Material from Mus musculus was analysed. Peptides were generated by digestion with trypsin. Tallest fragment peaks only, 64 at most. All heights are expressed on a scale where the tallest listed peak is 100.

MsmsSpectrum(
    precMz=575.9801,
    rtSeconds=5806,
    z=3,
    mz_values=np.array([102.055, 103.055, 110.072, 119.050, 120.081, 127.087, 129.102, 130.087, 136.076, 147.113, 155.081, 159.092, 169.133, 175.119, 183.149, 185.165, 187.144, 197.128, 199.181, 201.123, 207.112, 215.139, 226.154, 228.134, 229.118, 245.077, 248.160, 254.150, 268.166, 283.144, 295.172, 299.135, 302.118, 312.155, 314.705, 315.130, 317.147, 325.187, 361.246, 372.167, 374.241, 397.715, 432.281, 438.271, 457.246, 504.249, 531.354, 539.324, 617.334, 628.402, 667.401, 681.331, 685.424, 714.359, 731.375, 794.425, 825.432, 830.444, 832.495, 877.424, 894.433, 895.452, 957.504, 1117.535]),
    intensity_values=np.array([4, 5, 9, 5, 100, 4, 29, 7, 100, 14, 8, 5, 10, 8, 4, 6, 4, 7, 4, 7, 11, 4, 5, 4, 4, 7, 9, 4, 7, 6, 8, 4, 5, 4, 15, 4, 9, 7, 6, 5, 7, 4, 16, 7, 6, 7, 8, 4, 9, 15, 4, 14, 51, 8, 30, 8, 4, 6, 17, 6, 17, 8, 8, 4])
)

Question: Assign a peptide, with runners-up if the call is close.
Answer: KVM(ox)EINYFGPVALTK (very high)

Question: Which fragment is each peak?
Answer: Imm-E (102.055), Imm-F (120.081), internal GP-CO (127.087), y1-H2O (129.102), y1-NH3 (130.087), Imm-Y (136.076), y1 (147.113), internal GP (155.081), internal PV-CO (169.133), internal LT-CO (187.144), internal PV (197.128), internal LT (215.139), internal IN (228.134), y2 (248.160), internal GPV (254.150), internal PVA (268.166), y6 2+ (314.705), internal GPVA (325.187), y3 (361.246), y4 (432.281), b4 (504.249), y5 (531.354), b5 (617.334), y6 (628.402), y7 (685.424), b6 (731.375), b7-CH4SO (830.444), y8 (832.495), b7 (894.433)

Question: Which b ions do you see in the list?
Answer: b4, b5, b6 and b7.

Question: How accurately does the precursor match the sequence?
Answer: The m/z should be 575.9797 in theory, so the error is +0.8 ppm.

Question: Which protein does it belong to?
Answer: Dehydrogenase/reductase SDR family member 7B (Dhrs7b, Q99J47), residues 159 to 173.

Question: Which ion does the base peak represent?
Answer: m/z 120.081 is due to Imm-F, that is, the immonium ion of phenylalanine.